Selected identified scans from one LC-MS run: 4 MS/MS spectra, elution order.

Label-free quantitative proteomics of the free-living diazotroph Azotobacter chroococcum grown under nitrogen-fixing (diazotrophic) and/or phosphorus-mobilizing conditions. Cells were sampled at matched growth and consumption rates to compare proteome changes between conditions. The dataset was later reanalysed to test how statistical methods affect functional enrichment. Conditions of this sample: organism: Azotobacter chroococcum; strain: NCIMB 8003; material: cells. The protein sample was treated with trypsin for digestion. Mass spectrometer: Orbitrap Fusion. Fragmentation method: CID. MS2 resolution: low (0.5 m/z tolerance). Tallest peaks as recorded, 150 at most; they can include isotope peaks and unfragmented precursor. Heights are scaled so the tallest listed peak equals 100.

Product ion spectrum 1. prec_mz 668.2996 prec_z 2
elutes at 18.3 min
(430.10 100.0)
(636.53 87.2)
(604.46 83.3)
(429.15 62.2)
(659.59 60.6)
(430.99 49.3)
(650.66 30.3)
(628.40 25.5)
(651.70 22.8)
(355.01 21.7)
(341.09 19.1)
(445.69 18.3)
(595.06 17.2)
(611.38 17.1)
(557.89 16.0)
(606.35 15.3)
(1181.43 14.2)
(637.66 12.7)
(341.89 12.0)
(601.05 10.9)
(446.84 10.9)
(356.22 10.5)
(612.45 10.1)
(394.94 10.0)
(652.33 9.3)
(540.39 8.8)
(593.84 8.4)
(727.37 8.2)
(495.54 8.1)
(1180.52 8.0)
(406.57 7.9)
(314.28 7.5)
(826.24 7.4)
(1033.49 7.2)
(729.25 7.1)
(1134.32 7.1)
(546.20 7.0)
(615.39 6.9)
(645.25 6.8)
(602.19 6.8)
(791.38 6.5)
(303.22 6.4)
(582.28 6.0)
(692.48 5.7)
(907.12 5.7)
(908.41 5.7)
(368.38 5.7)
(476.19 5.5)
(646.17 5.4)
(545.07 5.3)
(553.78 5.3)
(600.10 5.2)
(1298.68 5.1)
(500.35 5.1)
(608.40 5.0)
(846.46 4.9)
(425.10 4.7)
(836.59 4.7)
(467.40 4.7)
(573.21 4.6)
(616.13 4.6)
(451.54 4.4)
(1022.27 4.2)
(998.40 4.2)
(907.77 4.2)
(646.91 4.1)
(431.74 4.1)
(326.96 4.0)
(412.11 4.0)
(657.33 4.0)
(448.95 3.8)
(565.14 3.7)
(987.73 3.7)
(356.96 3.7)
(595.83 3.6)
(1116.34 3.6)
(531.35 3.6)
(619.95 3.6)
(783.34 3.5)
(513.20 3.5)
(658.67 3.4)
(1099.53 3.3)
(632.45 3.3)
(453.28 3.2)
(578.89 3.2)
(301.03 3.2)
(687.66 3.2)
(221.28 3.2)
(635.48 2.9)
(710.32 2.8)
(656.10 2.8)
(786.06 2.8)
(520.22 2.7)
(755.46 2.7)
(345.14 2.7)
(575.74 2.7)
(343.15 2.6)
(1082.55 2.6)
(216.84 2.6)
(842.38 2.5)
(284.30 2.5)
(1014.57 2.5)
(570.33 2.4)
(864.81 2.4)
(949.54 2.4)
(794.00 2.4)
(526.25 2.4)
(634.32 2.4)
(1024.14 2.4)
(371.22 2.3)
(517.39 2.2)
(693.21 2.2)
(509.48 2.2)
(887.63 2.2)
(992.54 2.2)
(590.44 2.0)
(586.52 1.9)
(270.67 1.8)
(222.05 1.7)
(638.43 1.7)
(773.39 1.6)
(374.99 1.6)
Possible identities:
* AGGKDNTM(ox)NQFH - 0.99
Assigned peaks: y2 +FH at 303.22, y10^2+ at 604.46, b4 at 314.28, b5 +D at 429.15, b8 +NTM(ox) at 791.38, b10 +NQ at 1033.49, b11 +F at 1180.52, b5-17 at 412.11, b6-17 at 526.25, b8-18 at 773.39, parent-18^2+ at 659.59

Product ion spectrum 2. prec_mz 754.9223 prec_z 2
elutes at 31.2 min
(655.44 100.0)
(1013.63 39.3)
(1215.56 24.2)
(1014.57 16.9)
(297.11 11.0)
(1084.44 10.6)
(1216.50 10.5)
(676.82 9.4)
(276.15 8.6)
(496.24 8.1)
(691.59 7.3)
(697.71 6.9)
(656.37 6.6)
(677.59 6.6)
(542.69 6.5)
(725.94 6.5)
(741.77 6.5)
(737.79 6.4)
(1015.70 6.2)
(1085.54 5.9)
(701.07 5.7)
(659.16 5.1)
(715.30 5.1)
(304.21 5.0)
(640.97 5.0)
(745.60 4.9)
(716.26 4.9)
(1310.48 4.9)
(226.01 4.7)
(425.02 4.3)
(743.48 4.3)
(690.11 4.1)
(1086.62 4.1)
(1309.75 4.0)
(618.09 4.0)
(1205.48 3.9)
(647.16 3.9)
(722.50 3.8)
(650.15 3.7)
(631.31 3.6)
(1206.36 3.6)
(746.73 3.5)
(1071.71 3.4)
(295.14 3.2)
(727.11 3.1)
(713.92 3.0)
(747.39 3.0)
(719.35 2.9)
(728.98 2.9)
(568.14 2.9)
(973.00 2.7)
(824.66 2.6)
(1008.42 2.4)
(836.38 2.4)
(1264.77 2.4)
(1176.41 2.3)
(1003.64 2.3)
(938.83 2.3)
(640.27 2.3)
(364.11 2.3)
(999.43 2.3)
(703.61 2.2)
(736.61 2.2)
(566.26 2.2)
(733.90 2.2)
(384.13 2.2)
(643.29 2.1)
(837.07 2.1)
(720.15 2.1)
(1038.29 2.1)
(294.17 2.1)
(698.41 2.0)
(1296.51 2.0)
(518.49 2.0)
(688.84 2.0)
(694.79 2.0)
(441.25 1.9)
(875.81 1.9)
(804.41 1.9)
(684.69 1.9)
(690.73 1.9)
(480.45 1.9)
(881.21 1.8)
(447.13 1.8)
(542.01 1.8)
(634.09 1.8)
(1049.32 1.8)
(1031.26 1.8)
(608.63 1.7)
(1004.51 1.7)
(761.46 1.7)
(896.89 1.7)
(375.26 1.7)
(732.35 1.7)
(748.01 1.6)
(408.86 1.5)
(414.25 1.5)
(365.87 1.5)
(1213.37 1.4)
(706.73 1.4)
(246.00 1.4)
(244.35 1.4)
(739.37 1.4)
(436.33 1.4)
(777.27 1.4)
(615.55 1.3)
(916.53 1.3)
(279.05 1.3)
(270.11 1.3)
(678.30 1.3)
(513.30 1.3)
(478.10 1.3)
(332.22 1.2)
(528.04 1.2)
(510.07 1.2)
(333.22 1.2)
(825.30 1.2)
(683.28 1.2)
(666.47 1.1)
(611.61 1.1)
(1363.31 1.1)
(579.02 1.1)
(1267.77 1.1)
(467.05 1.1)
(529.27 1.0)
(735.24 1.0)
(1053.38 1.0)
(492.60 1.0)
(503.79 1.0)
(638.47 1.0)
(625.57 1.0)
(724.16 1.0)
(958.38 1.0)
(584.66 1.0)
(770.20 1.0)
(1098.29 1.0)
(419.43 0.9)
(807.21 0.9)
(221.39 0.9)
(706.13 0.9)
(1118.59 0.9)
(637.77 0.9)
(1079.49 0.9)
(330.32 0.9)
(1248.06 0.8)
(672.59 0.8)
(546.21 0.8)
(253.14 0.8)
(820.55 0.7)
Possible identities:
* AQPKAPINENISAR - 0.95
Assigned peaks: y9 at 1013.63, y10 +A at 1084.44, y12 +PK at 1309.75, y12^2+ at 655.44, b3 +AQP at 297.11, b5 +KA at 496.24, y9 isotope at 1014.57, y10 isotope at 1085.54

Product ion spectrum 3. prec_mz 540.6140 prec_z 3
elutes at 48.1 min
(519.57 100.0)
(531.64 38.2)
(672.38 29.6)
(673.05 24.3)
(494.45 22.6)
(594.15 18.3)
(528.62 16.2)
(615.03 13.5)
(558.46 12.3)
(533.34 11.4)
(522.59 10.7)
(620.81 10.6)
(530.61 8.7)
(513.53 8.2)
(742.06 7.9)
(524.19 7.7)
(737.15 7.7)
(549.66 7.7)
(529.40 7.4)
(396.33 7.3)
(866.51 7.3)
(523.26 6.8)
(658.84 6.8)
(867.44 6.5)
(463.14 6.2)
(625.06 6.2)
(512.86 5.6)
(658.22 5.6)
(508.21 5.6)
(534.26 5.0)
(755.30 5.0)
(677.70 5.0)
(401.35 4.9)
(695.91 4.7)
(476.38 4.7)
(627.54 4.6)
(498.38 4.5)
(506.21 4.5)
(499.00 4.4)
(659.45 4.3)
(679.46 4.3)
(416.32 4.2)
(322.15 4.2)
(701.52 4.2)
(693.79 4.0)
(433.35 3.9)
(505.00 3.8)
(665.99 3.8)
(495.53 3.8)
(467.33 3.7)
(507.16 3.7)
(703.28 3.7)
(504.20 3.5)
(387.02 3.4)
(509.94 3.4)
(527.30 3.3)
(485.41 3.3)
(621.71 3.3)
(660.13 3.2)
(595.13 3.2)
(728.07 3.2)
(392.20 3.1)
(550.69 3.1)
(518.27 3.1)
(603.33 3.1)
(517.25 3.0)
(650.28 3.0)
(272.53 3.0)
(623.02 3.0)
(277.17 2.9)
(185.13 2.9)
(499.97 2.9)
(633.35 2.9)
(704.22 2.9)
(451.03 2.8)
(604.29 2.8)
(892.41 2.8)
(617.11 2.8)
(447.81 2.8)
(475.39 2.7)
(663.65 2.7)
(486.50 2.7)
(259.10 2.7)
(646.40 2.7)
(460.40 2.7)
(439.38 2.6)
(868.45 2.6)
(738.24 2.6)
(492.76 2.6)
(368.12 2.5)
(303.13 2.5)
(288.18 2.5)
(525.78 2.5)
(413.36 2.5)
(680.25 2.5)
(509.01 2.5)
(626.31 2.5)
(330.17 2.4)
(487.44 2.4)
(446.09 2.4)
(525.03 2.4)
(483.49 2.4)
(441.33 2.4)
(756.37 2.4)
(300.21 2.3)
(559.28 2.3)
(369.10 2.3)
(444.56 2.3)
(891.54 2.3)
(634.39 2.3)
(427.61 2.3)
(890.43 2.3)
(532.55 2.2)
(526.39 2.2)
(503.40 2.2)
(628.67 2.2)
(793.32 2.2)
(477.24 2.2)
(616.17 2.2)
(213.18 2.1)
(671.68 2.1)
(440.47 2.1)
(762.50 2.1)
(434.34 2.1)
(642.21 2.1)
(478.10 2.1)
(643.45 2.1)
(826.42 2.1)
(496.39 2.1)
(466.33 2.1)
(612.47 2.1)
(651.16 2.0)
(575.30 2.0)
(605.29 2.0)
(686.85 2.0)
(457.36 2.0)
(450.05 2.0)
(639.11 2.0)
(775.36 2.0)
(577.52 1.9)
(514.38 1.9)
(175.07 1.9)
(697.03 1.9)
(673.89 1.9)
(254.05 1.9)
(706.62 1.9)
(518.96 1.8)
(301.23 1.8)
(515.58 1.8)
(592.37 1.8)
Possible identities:
* M(ox)EDLQSQLDKLQR - 0.99
Assigned peaks: y8^2+ at 494.45, y9^2+ +Q at 558.46, y10^2+ +L at 615.03, y11^2+ +D at 672.38, b2 +M(ox)E at 277.17, b3 +D at 392.20, b5 +LQ at 633.35, b10-18^2+ or b10-17^2+ at 594.15

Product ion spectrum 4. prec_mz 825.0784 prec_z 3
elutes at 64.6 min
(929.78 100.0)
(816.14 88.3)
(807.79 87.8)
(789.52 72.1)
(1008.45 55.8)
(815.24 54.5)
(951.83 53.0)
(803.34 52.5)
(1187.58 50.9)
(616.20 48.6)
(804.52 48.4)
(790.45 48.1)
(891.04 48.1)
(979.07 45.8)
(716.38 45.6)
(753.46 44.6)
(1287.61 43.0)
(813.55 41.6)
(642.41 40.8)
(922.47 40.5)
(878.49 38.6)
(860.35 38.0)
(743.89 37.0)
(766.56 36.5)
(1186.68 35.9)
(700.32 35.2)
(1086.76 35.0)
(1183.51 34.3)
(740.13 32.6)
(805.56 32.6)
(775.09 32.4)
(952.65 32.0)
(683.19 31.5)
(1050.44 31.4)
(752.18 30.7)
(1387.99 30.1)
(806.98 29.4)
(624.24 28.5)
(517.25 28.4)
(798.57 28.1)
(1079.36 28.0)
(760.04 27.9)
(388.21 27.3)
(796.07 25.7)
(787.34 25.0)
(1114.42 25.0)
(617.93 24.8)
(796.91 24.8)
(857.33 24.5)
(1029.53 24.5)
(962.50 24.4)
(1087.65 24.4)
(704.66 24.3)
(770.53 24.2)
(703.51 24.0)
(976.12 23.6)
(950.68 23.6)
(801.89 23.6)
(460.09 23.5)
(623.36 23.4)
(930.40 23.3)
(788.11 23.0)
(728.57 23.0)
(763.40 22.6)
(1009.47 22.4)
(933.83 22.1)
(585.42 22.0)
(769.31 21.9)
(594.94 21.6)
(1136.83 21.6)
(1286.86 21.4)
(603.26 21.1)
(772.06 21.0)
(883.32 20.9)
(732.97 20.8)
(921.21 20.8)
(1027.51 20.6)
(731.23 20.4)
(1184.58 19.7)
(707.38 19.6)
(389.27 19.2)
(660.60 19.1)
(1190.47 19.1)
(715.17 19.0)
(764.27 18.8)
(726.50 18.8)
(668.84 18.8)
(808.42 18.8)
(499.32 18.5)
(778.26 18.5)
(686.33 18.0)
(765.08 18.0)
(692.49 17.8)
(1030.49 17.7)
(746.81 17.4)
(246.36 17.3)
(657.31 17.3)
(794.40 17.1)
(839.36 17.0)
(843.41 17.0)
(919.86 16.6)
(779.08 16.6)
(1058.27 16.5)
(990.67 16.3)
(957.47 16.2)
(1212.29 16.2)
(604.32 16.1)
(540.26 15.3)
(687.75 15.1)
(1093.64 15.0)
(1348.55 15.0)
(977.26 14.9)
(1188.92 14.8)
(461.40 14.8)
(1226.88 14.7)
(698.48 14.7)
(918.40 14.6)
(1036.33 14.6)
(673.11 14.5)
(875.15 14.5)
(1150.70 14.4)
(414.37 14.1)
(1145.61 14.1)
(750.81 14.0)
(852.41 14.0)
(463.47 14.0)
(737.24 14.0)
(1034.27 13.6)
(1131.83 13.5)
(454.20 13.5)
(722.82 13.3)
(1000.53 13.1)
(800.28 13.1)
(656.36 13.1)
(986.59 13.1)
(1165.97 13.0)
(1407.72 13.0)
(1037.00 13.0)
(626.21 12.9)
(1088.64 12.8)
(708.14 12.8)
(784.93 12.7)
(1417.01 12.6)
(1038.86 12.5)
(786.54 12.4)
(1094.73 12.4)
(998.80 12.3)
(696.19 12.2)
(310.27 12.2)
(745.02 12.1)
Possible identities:
* (pyro)-QGHTPVEQAQQAEGWQVVEAAAR - 0.99
Assigned peaks: y4 at 388.21, y5 +E at 517.25, y6 +V at 616.20, y8 +QV at 843.41, y9 +W at 1029.53, y10 +G at 1086.76, y14^2+ at 772.06, y15^2+ +A at 807.79, b6 at 603.26, b8 +EQ at 860.35, b11 +AQQ at 1187.58, b14^2+ +AEG at 722.82, b15^2+ +W at 816.14, b17^2+ +QV at 929.78, b18^2+ +V at 979.07, y9 isotope at 1030.49, y10 isotope at 1087.65